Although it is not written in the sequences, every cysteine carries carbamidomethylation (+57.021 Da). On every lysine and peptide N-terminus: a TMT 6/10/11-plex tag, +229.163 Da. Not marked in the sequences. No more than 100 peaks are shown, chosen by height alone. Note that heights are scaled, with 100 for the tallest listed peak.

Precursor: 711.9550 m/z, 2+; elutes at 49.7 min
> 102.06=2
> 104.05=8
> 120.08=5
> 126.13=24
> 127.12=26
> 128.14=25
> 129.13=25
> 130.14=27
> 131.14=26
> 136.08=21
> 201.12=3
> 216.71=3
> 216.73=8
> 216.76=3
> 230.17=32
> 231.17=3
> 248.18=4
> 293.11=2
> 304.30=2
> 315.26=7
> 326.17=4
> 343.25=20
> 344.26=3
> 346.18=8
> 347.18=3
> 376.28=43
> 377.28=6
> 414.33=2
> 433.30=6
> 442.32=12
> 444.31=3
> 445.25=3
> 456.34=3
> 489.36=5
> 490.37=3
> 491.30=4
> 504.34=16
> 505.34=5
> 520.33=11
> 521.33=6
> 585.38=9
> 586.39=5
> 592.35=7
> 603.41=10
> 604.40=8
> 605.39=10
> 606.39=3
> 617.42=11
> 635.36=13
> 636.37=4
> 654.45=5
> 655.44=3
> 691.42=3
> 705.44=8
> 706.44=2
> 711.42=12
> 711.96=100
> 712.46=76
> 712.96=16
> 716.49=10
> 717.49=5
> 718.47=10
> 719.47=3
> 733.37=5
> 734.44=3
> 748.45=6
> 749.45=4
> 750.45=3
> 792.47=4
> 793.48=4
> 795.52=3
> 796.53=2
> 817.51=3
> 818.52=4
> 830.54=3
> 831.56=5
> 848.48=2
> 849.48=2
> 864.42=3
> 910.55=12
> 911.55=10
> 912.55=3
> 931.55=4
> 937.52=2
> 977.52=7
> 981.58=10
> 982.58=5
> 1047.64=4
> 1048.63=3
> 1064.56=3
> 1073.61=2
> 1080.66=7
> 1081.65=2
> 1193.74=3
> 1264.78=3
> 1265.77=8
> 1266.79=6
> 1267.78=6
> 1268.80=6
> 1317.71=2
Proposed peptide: LVYLLTDK [0.99]
PTMs: only the fixed ones; Theoretical neutral mass: 1421.8899 Da; Explained intensity: 63%; Cleavages seen: 7 of 7; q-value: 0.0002; From protein: Probable phospholipid-transporting ATPase IIB (Atp9b, D4ABB8); Species: Rattus norvegicus; Order not shown by the fragments: none
Ions assigned: 126.13 [reporter ion], 127.12 [reporter ion], 128.14 [reporter ion], 129.13 [reporter ion], 130.14 [reporter ion], 131.14 [reporter ion], 136.08 [Imm-Y], 230.17 [intact tag], 231.17 [intact tag isotope], 315.26 [a1], 343.25 [b1], 344.26 [b1 isotope], 376.28 [y1], 377.28 [y1 isotope], 414.33 [a2], 442.32 [b2], 491.30 [y2], 592.35 [y3], 605.39 [b3], 606.39 [b3 isotope], 705.44 [y4], 706.44 [y4 isotope], 711.96 [precursor 2+], 712.46 [precursor 2+ isotope], 712.96 [precursor 2+ 2nd isotope], 718.47 [b4], 719.47 [b4 isotope], 818.52 [y5], 831.56 [b5], 981.58 [y6], 982.58 [y6 isotope], 1047.64 [b7], 1048.63 [b7 isotope], 1080.66 [y7], 1081.65 [y7 isotope]
Another precursor seems to contribute: LIEPLDYENVIVQK, charge 3, m/z 711.09; its peaks: 456.34 [b2], 504.34 [y2], 585.38 [b3], 603.41 [y3], 716.49 [y4], 795.52 [b5], 910.55 [b6], 1073.61 [b7]

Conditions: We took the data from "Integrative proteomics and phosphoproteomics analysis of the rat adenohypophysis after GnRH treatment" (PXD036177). Sample origin: Rattus norvegicus. The protein sample was treated with trypsin for digestion. Fragmentation was carried out by HCD, with Q Exactive HF as the instrument.